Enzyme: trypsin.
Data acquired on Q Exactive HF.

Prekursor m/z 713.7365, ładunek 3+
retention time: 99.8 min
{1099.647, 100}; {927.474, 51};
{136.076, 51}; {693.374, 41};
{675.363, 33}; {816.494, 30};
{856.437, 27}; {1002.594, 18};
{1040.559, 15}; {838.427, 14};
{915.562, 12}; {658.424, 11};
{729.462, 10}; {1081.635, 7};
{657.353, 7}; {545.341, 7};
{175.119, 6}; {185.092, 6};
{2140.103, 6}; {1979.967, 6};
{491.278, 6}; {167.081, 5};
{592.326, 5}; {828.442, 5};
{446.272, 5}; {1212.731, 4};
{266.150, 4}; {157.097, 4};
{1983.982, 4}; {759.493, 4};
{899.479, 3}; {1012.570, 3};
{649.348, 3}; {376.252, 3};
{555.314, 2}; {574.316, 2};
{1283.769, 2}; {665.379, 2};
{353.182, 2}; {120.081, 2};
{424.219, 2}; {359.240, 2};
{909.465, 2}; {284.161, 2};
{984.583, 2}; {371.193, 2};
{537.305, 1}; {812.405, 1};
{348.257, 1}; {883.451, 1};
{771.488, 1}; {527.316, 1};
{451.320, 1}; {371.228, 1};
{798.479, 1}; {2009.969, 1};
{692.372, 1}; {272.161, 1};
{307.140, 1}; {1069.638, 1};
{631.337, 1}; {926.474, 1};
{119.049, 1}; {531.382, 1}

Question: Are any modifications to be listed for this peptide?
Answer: Yes, namely a TMTpro tag on the N-terminus.

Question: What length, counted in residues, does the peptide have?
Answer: 18 residues long.

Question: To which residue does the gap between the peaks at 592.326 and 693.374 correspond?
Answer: Here the gap is 101.048, a match for threonine (T) with its residue mass of 101.048.

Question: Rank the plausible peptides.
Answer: [TMTpro]-ADTTYALPSVSALVSALR (99%)

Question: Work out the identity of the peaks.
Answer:
imm. Y	136.076
int(PS-CO)	157.097
int(PS-H2O)	167.081
y1	175.119
int(PS)	185.092
int(PSV-H2O)	266.150
int(SAL)	272.161
int(PSV)	284.161
a1	348.257
y3	359.240
int(PSVS)	371.193
int(VSAL)	371.228
b1	376.252
y4	446.272
b2	491.278
y5	545.341
int(PSVSAL)	555.314
b3-H2O	574.316
b3	592.326
y6	658.424
a4	665.379
b4-H2O	675.363
b4	693.374
y7	729.462
y8-H2O	798.479
y8	816.494
a5	828.442
b5-H2O	838.427
b5	856.437
a6	899.479
b6-H2O	909.465
y9	915.562
b6	927.474
y10-H2O	984.583
y10	1002.594
a7	1012.570
b7	1040.559
y11-H2O	1081.635
y11	1099.647
y12	1212.731
y13	1283.769

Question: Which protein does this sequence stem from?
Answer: Afamin (Afm, P36953), residues 515 to 532.

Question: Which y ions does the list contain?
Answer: y1, y3, y4, y5, y6, y7, y8, y9, y10, y11, y12 and y13.